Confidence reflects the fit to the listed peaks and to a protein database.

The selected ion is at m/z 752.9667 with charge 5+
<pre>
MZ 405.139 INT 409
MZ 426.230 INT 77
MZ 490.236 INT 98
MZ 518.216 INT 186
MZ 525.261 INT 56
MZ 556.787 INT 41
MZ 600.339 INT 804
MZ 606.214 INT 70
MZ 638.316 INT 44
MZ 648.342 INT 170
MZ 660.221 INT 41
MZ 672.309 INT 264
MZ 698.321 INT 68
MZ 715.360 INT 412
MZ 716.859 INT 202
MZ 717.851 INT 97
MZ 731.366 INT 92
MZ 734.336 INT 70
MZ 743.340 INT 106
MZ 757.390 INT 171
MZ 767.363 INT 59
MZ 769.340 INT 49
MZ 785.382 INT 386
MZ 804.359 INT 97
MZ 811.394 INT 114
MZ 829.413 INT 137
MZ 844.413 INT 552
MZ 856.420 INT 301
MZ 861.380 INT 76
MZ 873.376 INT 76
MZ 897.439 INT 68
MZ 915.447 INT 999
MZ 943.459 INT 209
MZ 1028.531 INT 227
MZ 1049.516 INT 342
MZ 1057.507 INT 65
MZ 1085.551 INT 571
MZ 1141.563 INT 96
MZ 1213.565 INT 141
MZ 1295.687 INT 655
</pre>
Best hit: GEW(+31.99)LPGLASPDYLTGSLAGDNGFDPLGLAEDPENLK, uncertain
Neutral mass: 3759.797 Da
Peak assignments:
m/z 600.339: y5
m/z 715.360: y6
m/z 844.413: y7
m/z 915.447: y8
m/z 1028.531: y9
m/z 1085.551: y10
m/z 1295.687: y12
m/z 648.342: y12^2
m/z 405.139: b3
m/z 518.216: b4
m/z 672.309: b6
m/z 785.382: b7
m/z 856.420: b8
m/z 943.459: b9
m/z 897.439: y8-H2O
m/z 767.363: b7-H2O
m/z 757.390: a7

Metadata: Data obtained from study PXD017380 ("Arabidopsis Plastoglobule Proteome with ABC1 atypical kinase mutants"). The origin of the sample is Arabidopsis thaliana. Conditions of this sample: strain: Col-0; time: 2.5 weeks growth; medium: soil, 16 hour photoperiod. The peptides result from digestion with trypsin. Measured on Q Exactive.